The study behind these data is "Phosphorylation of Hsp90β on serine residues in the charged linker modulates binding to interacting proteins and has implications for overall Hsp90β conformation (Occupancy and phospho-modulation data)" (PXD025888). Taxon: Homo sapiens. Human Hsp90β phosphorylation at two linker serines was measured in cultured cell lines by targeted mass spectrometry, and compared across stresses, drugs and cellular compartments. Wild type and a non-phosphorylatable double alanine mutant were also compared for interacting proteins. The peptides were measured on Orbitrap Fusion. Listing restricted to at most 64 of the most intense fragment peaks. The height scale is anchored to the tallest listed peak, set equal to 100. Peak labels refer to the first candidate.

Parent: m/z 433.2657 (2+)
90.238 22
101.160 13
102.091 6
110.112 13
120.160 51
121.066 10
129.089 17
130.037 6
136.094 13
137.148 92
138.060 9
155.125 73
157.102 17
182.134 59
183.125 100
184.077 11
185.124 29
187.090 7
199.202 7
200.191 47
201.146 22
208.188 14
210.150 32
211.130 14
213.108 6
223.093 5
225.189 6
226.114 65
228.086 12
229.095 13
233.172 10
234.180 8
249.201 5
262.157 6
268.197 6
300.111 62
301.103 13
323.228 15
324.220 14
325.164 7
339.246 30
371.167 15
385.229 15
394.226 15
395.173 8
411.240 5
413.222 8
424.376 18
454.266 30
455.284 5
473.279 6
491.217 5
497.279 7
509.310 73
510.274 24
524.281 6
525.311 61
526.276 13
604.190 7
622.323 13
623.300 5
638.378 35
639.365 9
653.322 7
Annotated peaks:
mz,ion
155.125,y1 +K(+8.01)
339.246,y3 +IA
454.266,y4 +D
525.311,y5 +A
638.378,y6 +L
394.226,b4-H2O
Ranking:
* QVLADIAK(+8.01) (99%)
Modified residues: a heavy SILAC label on K8
Formula: C32[13C]6H68N8[15N]2O12
Error: +1.0 ppm
Explained intensity: 18%
Backbone bonds with an ion: 5 of 7
Protein: La-related protein 7 (LARP7, Q4G0J3)